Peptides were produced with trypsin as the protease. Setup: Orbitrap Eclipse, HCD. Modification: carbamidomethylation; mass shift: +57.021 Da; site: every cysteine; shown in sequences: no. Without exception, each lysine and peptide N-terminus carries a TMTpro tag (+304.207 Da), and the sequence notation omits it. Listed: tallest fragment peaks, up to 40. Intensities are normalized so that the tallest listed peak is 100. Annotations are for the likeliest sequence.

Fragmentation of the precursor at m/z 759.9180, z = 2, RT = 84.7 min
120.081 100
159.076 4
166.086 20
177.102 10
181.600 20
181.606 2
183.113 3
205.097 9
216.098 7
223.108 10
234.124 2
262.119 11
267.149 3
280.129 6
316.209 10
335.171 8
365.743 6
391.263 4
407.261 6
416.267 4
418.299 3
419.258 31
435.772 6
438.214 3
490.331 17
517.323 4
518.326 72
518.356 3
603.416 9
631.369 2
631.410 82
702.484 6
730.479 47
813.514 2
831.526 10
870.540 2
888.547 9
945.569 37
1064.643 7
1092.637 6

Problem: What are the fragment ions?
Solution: imm. F 120.081, internal TG 159.076, y(1)+ 166.086, y(2)-H2O+ 205.097, internal TGG 216.098, y(2)+ 223.108, y(3)-H2O+ 262.119, y(3)+ 280.129, a(1)+ 391.263, b(1)+ 419.258, a(2)+ 490.331, b(2)+ 518.326, a(3)+ 603.416, b(3)+ 631.410, a(4)+ 702.484, b(4)+ 730.479, b(5)-H2O+ 813.514, b(5)+ 831.526, b(6)-H2O+ 870.540, b(6)+ 888.547, b(7)+ 945.569, a(8)+ 1064.643, b(8)+ 1092.637

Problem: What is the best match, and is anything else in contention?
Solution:
1. NVLVTGGFFGGF, probability 0.99

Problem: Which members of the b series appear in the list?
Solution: b1, b2, b3, b4, b5, b6, b7 and b8.

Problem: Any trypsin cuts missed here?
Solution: None.